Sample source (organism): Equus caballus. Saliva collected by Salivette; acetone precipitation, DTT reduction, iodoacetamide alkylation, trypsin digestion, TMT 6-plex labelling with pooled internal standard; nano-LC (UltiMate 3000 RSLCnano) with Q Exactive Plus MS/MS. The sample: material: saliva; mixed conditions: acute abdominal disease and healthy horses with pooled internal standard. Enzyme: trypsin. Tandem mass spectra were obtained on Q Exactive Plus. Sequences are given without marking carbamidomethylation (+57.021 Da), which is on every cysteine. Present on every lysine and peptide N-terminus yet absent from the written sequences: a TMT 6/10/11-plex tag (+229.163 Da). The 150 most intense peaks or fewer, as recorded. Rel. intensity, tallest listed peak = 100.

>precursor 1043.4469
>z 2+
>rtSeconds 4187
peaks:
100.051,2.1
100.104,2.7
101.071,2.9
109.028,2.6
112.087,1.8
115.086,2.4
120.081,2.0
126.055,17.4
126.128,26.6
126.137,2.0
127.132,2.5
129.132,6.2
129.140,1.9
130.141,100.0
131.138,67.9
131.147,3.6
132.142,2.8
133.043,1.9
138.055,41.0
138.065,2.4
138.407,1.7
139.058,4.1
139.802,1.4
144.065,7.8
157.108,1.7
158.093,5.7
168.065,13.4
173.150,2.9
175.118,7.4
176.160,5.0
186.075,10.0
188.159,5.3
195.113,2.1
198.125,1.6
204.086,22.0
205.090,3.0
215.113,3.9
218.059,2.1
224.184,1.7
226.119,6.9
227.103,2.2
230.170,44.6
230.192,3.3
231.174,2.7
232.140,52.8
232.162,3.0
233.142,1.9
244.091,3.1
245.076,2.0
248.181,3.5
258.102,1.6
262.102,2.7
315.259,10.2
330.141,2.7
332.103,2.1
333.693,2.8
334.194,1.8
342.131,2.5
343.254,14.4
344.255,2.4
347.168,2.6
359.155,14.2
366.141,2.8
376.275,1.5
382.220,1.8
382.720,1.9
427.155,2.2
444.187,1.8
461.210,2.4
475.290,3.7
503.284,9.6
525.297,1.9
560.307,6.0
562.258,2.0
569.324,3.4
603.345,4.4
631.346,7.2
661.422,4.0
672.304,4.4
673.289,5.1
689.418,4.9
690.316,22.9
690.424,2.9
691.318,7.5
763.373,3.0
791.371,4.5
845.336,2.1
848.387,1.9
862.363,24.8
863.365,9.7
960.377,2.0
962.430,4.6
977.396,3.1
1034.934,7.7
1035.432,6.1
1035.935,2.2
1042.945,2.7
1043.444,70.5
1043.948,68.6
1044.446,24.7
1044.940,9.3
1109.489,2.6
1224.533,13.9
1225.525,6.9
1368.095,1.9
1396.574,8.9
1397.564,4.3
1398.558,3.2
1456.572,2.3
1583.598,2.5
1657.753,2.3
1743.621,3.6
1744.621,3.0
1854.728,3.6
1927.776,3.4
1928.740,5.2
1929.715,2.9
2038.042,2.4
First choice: LCGACGNFDGDQTNDGR, 0.99
Modifications: only the fixed ones
Calculated mass: 2084.8843 Da
Precursor error: -2.4 ppm
Bonds covered: 15 of 16
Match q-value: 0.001
Protein match: Fc gamma binding protein (FCGBP, A0A3Q2I7S8)
Species: Equus caballus
Measured neutral mass: 2084.879 Da
Fragment assignments:
101.07  imm(Q)
112.09  imm(R-NH3)
120.08  imm(F)
126.13  reporter ion
126.14  reporter ion
127.13  reporter ion
129.13  reporter ion
129.14  reporter ion
130.14  reporter ion
131.14  reporter ion
131.15  reporter ion
132.14  reporter ion M+1
133.04  imm(C(cam))
157.11  y1-H2O
158.09  y1-NH3
175.12  y1
215.11  y2-NH3
218.06  int(CG)
230.17  intact tag
231.17  intact tag M+1
232.14  y2
233.14  y2 M+1
244.09  int(DQ)
315.26  a1
330.14  y3-NH3
332.10  int(CGN)
343.25  b1
344.26  b1 M+1
347.17  y3
444.19  y4-NH3
461.21  y4
475.29  a2
503.28  b2
560.31  b3
562.26  y5
603.35  a4
631.35  b4
672.30  y6-H2O
673.29  y6-NH3
690.32  y6
691.32  y6 M+1
763.37  a5
791.37  b5
845.34  y8-NH3
848.39  b6
862.36  y8
863.37  y8 M+1
960.38  y9-NH3
962.43  b7
977.40  y9
1034.93  precursor-NH3²⁺
1035.43  precursor-NH3²⁺ M+1
1035.94  precursor-NH3²⁺ M+2
1043.44  precursor²⁺
1043.95  precursor²⁺ M+1
1044.45  precursor²⁺ M+2
1044.94  precursor²⁺ M+3
1109.49  b8
1224.53  b9
1396.57  b11
1583.60  y15
1743.62  y16
1744.62  y16 M+1
1854.73  b15